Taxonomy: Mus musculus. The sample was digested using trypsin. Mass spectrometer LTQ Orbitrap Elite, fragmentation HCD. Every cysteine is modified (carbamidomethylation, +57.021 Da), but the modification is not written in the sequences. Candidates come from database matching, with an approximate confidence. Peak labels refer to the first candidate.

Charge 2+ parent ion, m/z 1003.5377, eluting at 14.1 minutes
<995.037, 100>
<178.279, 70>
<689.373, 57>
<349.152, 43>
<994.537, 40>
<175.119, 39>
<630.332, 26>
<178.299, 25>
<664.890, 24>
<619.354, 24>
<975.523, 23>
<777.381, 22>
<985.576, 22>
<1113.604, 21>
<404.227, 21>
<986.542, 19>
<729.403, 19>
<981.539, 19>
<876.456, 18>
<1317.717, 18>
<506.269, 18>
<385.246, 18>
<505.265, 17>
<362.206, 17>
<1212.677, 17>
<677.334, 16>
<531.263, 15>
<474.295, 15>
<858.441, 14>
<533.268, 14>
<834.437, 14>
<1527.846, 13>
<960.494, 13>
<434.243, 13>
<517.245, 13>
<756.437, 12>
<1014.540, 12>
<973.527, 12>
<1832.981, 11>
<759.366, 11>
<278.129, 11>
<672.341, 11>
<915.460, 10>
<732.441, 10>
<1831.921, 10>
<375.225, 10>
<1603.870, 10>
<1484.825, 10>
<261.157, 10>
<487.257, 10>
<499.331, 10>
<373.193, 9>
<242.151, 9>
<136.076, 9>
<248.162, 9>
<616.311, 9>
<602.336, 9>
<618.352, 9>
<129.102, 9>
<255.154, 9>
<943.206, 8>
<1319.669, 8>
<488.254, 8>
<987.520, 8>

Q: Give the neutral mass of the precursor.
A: 2005.061 Da, from (m/z − 1.00728) × 2.

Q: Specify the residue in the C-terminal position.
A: R, that is, arginine.

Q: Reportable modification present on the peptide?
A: Negative.

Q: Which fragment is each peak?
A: 175.12 (y1); 404.23 (y3); 533.27 (y4); 689.37 (y5); 664.89 (y11²⁺); 729.40 (y12²⁺); 349.15 (b3); 777.38 (b7); 876.46 (b8); 975.52 (b9); 1317.72 (b12); 1831.92 (b16); 672.34 (y5-NH3); 915.46 (y7-NH3); 1014.54 (y8-NH3); 1113.60 (y9-NH3); 1212.68 (y10-NH3); 531.26 (b5-H2O); 759.37 (b7-H2O); 858.44 (b8-H2O); 994.54 (p-H2O²⁺); 995.04 (p-NH3²⁺); 242.15 (int QI); 136.08 (Imm-Y)

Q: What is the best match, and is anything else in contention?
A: YGQISEVVVVKDRETQR, probability 99%

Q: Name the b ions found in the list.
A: b3, b7, b8, b9, b12 and b16.